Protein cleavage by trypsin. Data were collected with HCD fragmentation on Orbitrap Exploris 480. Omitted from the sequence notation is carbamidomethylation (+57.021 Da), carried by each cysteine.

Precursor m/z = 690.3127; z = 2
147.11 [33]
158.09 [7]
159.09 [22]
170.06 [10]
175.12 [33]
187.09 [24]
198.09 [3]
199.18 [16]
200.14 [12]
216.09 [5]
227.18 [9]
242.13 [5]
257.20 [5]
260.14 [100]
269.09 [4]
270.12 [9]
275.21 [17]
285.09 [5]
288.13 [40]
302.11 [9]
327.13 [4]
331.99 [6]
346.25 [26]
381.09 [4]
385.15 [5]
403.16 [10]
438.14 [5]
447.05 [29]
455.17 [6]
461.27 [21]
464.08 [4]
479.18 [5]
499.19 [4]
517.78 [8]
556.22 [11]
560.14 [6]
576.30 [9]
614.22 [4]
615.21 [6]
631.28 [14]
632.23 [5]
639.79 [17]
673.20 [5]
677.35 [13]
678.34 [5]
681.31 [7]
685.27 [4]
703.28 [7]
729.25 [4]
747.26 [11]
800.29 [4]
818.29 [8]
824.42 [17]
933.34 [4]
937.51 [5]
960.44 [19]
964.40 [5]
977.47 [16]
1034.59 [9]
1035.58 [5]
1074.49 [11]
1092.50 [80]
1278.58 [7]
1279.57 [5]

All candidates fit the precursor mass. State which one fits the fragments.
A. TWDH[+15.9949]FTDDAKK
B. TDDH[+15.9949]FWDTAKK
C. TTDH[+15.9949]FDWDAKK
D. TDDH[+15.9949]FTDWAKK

A; TWDH[+15.9949]FTDDAKK. The number of matched b and y ions is 15 for A, 8 for B, 6 for C and 6 for D.

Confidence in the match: highly likely
Marked peaks: 147.11 = y1; 159.09 = immonium W; 200.14 = internal AK; 257.20 = y2-H2O; 260.14 = a2; 269.09 = internal DH[+15.9949]; 270.12 = b2-H2O; 275.21 = y2; 288.13 = b2; 302.11 = internal WD; 346.25 = y3; 385.15 = b3-H2O; 403.16 = b3; 455.17 = internal WDH[+15.9949]; 461.27 = y4; 479.18 = internal FTDD; 556.22 = b4; 576.30 = y5; 631.28 = y10-NH3 2+; 639.79 = y10 2+; 677.35 = y6; 681.31 = p-H2O 2+; 685.27 = b5-H2O; 703.28 = b5; 824.42 = y7; 960.44 = y8-NH3; 977.47 = y8; 1074.49 = y9-H2O; 1092.50 = y9; 1278.58 = y10